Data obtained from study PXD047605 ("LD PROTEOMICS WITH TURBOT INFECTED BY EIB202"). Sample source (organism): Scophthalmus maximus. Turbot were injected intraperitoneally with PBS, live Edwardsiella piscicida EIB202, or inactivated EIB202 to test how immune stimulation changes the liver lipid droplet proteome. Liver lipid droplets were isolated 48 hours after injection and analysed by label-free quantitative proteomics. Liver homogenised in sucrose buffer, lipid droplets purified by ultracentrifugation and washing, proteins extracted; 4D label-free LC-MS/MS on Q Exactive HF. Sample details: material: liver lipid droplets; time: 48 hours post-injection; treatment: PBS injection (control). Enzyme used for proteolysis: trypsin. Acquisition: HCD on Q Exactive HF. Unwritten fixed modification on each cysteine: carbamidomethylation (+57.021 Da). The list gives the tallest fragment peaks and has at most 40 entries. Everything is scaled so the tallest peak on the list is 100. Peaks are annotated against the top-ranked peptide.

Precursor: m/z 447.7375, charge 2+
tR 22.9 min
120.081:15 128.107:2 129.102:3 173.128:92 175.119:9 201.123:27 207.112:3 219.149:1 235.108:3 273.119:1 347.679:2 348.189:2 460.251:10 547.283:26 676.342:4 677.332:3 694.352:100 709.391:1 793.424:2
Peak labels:
y1 +R 175.119
y4 +GLD 460.251
y5 +S 547.283
y6 +F 694.352
y6++ 347.679
y7 +V 793.424
b2 +TV 201.123
b3 +F 348.189
y2-NH3 273.119
y6-H2O 676.342
a2 173.128
internal FS-CO 207.112
internal FS 235.108
imm. F 120.081
Putative peptide: TVFSGLDR
Match confidence: 0.99
PTMs: none; Molecular formula: C39H63N11O13; Calculated monoisotopic mass: 893.4607 Da; Error: -0.3 ppm; Bond coverage: 5 of 7; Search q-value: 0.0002; Protein: Phospholipid/glycerol acyltransferase domain-containing protein (agpat3, A0A8D3D3A0); Residues: 154-161; Neutral mass: 893.460 Da; Order not fixed by the main ion series: G5-D7